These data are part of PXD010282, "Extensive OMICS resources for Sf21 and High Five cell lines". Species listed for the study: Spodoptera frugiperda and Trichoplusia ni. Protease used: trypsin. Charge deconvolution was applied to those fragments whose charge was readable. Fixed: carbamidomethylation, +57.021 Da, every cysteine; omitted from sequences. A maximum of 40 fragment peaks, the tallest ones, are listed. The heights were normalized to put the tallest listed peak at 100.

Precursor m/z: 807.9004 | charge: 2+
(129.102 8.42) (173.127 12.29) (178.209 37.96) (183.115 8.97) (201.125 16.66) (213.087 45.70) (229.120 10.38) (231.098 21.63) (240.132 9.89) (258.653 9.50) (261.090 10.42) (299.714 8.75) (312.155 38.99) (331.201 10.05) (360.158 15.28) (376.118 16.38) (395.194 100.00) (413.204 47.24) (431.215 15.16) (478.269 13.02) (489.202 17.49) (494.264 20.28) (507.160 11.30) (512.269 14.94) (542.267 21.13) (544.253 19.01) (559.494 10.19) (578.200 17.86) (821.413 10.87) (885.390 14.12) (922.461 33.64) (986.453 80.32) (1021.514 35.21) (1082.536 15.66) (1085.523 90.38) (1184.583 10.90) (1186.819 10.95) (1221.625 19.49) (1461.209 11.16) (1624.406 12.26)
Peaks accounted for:
- 129.102: y1-H2O
- 173.127: internal TV-CO
- 183.115: internal TV-H2O
- 201.125: internal TV
- 213.087: b2-H2O
- 229.120: internal EV
- 231.098: b2
- 312.155: b3-H2O
- 395.194: y3
- 413.204: b4-H2O
- 431.215: b4
- 478.269: y4-CH4SO
- 512.269: b5-H2O
- 542.267: y4
- 885.390: y7
- 986.453: y8
- 1085.523: y9
- 1184.583: y10
Match: ETVTVVTDEVFTM[Oxidation]K, 99%
Mods: oxidation on M13
Molecular formula: C70H115N15O26S
Calculated monoisotopic mass: 1613.7858 Da
Mass error: +0.3 ppm
Explained intensity: 61%
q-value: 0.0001
Observed mass: 1613.786 Da